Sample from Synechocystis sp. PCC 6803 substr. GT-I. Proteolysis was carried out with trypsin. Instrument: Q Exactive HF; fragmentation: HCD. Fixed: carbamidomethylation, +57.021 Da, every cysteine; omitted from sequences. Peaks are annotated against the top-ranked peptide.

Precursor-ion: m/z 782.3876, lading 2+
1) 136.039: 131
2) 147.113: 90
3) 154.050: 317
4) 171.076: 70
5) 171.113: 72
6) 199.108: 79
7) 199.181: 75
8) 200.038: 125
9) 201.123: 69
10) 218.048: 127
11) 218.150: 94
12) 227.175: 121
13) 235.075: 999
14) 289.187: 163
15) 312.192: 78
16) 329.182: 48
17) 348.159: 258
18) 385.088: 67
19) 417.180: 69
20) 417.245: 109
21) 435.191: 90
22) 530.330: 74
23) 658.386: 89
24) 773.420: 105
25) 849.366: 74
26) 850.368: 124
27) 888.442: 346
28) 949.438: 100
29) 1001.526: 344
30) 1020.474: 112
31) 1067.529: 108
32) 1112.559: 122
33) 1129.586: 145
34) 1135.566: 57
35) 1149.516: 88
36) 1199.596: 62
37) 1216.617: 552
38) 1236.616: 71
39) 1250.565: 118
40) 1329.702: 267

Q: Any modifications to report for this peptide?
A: Yes; oxidation on M2.

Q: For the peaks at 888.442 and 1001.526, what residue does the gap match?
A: The residue mass of leucine or isoleucine (L/I) is 113.084, which matches the gap of 113.084.

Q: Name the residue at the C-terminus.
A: Lysine, written K.

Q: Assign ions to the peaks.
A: 235.075 = b2; 1216.617 = y11; 888.442 = y8; 1001.526 = y9; 1329.702 = y12; 348.159 = b3; 289.187 = y3; 1129.586 = y10; 1112.559 = y10-17; 417.245 = y4; 773.420 = y7; 218.150 = y2; 435.191 = b4; 147.113 = y1; 658.386 = y6; 530.330 = y5; 171.076 = b2-64; 201.123 = y2-17; 417.180 = b4-18; 1199.596 = y11-17; 329.182 = int. ISQ

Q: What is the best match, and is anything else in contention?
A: SM[Oxidation]ISQLDDQLQAAK
Posterior probability: 99%
Could also be: none

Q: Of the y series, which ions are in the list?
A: y1, y2, y3, y4, y5, y6, y7, y8, y9, y10, y11 and y12.